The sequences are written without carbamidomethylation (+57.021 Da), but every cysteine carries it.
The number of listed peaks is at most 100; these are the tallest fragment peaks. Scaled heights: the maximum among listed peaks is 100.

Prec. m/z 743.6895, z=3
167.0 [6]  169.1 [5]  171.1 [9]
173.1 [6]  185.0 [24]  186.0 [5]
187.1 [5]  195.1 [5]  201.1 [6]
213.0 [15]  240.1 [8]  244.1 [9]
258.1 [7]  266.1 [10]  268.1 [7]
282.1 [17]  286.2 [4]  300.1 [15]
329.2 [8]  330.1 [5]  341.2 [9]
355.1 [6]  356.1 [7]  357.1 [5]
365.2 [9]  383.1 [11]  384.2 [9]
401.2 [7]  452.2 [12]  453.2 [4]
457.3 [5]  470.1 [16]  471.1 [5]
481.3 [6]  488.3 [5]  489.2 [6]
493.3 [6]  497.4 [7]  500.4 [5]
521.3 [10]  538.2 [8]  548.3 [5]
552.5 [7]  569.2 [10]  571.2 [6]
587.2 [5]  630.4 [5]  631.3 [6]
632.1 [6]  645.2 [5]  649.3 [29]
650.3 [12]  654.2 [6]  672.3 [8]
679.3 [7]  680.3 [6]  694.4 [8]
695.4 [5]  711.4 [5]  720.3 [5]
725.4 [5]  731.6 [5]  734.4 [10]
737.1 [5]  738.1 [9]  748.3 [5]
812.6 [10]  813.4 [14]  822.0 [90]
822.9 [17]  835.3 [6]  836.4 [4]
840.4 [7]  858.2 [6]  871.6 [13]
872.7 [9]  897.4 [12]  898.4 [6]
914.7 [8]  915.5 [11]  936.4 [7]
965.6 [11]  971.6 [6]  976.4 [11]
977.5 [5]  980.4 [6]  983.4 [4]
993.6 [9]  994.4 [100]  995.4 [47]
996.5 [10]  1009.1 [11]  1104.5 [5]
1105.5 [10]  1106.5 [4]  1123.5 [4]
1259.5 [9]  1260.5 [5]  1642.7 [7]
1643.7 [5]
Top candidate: DPSTSVPASGAHQPPQTTEGEK(+8)
Reliability: secure, 99%
Modifications: a heavy SILAC label on K22 | Calculated mass: 2228.0437 Da | Explained intensity: 56% | Bonds covered: 12 of 21 | From protein: Serine/threonine-protein phosphatase 6 regulatory subunit 1 (PPP6R1, Q9UPN7) | Protein positions: 824-845 | Protein's organism: Homo sapiens | Stretches of unproven order: D1-P2, P7-S9, G10-A11, H12-Q13, P15-Q16, T18-E19, G20-K22
Labelled peaks:
171.1: y3++
185.0: a2
195.1: b2-H2O
213.0: b2
266.1: y2-H2O
282.1: b3-H2O
286.2: y5++
300.1: b3
341.2: y3
383.1: b4-H2O
401.2: b4
452.2: y4-H2O
470.1: y4 or b5-H2O
488.3: b5
569.2: b6-H2O
571.2: y5
587.2: b6
630.4: y11++
654.2: y6-H2O
672.3: y6
694.4: y13++
822.0: y16++
871.6: y17++ or b18-H2O++
897.4: y8
898.4: y8 iso1
914.7: y18++
965.6: y19++
976.4: y9-H2O
994.4: y9
995.4: y9 iso1
1009.1: y20++
1104.5: y10-H2O
1105.5: y10-NH3
1106.5: y10-NH3 iso1
1259.5: y11
1260.5: y11 iso1
1642.7: y16
1643.7: y16 iso1

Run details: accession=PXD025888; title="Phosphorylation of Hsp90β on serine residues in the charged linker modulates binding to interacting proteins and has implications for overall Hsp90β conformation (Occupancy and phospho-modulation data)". Sample source (organism): Homo sapiens. Instrument used: Orbitrap Fusion. Fragment m/z values are accurate only to about 0.5.